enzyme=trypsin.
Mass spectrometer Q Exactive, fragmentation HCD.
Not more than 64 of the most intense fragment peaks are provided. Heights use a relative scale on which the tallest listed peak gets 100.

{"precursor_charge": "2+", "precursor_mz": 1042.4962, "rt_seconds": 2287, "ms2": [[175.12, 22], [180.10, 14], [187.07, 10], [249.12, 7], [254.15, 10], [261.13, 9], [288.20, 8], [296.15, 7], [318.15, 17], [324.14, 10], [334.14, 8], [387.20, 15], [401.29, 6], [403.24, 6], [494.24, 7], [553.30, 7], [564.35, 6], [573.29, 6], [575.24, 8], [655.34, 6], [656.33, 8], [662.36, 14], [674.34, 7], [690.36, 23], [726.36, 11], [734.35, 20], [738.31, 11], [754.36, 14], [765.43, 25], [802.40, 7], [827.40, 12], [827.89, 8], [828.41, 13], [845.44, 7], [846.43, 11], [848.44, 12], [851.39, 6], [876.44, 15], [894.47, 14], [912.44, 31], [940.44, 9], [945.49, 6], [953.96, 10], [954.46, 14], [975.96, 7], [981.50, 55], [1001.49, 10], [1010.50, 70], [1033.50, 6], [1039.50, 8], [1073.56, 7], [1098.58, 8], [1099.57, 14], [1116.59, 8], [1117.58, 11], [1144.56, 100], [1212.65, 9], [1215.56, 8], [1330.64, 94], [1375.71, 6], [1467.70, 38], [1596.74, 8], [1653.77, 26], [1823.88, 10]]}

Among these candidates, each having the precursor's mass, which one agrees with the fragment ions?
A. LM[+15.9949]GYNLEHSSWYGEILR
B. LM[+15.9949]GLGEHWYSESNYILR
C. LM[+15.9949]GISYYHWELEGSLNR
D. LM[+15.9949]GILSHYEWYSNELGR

Choose B, LM[+15.9949]GLGEHWYSESNYILR.

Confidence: near certain, 99%
Annotated peaks: 1144.56 y9, 1330.64 y10, 1010.50 precursor-CH4SO++, 981.50 y8, 1467.70 y11, 912.44 y15++, 1653.77 y13, 765.43 y6, 690.36 b7-CH4SO, 175.12 y1, 734.35 y11++, 318.15 b3, 876.44 b8-CH4SO, 754.36 b7, 894.47 y7, 726.36 a7, 254.15 b3-CH4SO, 1823.88 y15, 187.07 internal GE, 261.13 b2, 940.44 b8, 288.20 y2, 1039.50 b9-CH4SO, 1596.74 y12, 401.29 y3, 1033.50 precursor-H2O++, 564.35 y4